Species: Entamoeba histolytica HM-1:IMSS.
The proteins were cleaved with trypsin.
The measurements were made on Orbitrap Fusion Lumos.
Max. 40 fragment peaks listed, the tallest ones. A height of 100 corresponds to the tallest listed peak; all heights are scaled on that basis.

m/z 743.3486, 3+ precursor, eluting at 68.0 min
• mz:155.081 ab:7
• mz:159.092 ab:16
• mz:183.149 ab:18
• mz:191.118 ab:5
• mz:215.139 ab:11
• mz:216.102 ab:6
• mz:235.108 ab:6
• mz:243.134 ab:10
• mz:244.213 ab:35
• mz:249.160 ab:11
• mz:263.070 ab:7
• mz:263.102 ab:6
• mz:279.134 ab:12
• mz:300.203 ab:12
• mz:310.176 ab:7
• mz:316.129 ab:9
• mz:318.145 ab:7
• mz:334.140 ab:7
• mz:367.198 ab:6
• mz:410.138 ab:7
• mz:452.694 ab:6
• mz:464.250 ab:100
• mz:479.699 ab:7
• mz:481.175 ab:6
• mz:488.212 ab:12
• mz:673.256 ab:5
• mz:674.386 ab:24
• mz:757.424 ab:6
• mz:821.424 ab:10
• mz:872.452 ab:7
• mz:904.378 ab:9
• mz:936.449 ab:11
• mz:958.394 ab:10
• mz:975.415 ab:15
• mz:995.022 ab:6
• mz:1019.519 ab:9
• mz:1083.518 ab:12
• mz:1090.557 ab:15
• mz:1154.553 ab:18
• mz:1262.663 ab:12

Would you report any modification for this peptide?
Yes. Present: oxidation on M14.

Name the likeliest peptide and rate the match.
  WENSSSVNAVAFDM(+15.99)PIPGYK: very strong

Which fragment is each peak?
464.250,y(4)+
674.386,y(6)+
1154.553,y(10)+
159.092,immonium W
975.415,b(9)+
1090.557,y(10)-CH4SO+
1083.518,y(9)+
936.449,y(8)+
821.424,y(7)+
958.394,b(9)-NH3+
1019.519,y(9)-CH4SO+
316.129,b(2)+
904.378,b(8)+
318.145,internal PGY
263.070,internal DM(+15.99)
410.138,internal FDM(+15.99)
872.452,y(8)-CH4SO+
334.140,internal AFD
310.176,y(2)+
155.081,internal PG
481.175,internal AFDM(+15.99)
235.108,internal FD-CO
367.198,y(3)+
757.424,y(7)-CH4SO+
263.102,internal FD
673.256,b(6)-H2O+

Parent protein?
Alpha-1,4 glucan phosphorylase (EHI_138380, C4M3I0), residues 244 to 263.